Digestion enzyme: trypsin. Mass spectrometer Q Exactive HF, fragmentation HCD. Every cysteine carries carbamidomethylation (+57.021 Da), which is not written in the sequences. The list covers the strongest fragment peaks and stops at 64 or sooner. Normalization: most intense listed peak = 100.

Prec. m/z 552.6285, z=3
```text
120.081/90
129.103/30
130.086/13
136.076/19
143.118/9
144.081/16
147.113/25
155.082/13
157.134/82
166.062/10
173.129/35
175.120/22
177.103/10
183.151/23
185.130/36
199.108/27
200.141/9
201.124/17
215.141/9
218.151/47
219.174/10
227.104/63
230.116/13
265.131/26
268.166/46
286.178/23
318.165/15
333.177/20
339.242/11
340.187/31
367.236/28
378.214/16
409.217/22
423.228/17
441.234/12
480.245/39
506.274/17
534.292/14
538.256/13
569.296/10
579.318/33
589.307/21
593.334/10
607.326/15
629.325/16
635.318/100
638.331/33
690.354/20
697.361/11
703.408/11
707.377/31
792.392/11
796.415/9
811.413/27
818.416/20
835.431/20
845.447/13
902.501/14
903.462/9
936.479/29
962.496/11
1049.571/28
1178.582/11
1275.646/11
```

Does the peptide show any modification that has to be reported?
The answer is yes: formylation on the N-terminus.

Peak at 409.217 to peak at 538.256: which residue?
The observed gap, 129.039, agrees with the residue mass of glutamate (E), 129.043.

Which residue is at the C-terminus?
That is arginine (R).

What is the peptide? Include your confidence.
[Formyl]-HVLQTFGPIPEFSR, 85%

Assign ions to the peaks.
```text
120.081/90 imm. F
129.103/30 ?
130.086/13 ?
136.076/19 ?
143.118/9 ?
144.081/16 ?
147.113/25 ?
155.082/13 ?
157.134/82 ?
166.062/10 b1
173.129/35 ?
175.120/22 y1
177.103/10 ?
183.151/23 ?
185.130/36 ?
199.108/27 ?
200.141/9 ?
201.124/17 ?
215.141/9 ?
218.151/47 ?
219.174/10 ?
227.104/63 ?
230.116/13 ?
265.131/26 b2
268.166/46 internal GPI
286.178/23 ?
318.165/15 y5++
333.177/20 ?
339.242/11 ?
340.187/31 internal IPE
367.236/28 ?
378.214/16 b3
409.217/22 y3
423.228/17 y7++
441.234/12 ?
480.245/39 ?
506.274/17 b4
534.292/14 ?
538.256/13 y4
569.296/10 ?
579.318/33 ?
589.307/21 b5-H2O
593.334/10 ?
607.326/15 b5
629.325/16 ?
635.318/100 y5
638.331/33 ?
690.354/20 ?
697.361/11 ?
703.408/11 ?
707.377/31 ?
792.392/11 ?
796.415/9 ?
811.413/27 b7
818.416/20 ?
835.431/20 ?
845.447/13 y7
902.501/14 ?
903.462/9 ?
936.479/29 ?
962.496/11 ?
1049.571/28 ?
1178.582/11 ?
1275.646/11 ?
```

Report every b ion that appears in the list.
b1, b2, b3, b4, b5 and b7.

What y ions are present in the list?
y1, y3, y4, y5 and y7.

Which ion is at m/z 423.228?
At m/z 423.228: y7++, corresponding to the last 7 residues (PIPEFSR), charge 2+.